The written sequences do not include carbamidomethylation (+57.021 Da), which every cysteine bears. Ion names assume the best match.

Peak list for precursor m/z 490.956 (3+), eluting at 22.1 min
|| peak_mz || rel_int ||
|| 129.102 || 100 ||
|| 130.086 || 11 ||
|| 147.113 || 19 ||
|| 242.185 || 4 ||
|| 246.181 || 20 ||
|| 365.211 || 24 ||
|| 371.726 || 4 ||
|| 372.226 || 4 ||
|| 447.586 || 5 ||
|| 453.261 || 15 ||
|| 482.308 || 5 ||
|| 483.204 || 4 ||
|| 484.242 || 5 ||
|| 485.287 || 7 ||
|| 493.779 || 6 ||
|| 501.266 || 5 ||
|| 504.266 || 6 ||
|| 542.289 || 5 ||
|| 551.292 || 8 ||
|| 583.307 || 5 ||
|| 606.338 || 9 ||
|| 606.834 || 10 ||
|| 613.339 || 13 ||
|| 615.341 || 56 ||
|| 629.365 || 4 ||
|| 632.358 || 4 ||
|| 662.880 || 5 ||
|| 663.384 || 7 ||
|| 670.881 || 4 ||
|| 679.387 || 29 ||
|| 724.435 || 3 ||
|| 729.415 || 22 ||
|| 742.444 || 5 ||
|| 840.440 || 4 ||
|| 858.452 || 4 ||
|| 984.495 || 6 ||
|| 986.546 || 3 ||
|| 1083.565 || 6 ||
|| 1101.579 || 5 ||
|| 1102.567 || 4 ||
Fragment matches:
129.102  y1-H2O
130.086  y1-NH3
147.113  y1
242.185  b2
246.181  y2
365.211  y6++
371.726  b6++
372.226  internal KKD
453.261  y11+++
484.242  internal EPKE
493.779  y8++
501.266  internal KDKE
504.266  y4
542.289  y9-H2O++
551.292  y9++
583.307  internal PKEEV
606.338  y10-H2O++
606.834  y10-NH3++
613.339  b10++
615.341  y10++
632.358  y5
662.880  b11++
663.384  b11++ isotope
670.881  y11-NH3++
679.387  y11++
724.435  b6-H2O
729.415  y6
742.444  b6
840.440  y7-H2O
858.452  y7
986.546  y8
1083.565  y9-H2O
1101.579  y9
Candidate: IKKDKEPKEEVK (very high, 99%)
Chemical formula: C65H115N17O21; Calculated monoisotopic mass: 1469.8453 Da; Measured neutral mass: 1469.846 Da; Residues whose order the peaks leave open: none

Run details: Species sampled: Homo sapiens. Sample conditions: strain: HCC1143; material: cells; extract: HLA class I bound peptides (immunoprecipitation); method: Q Exactive. Fragmentation mode: HCD.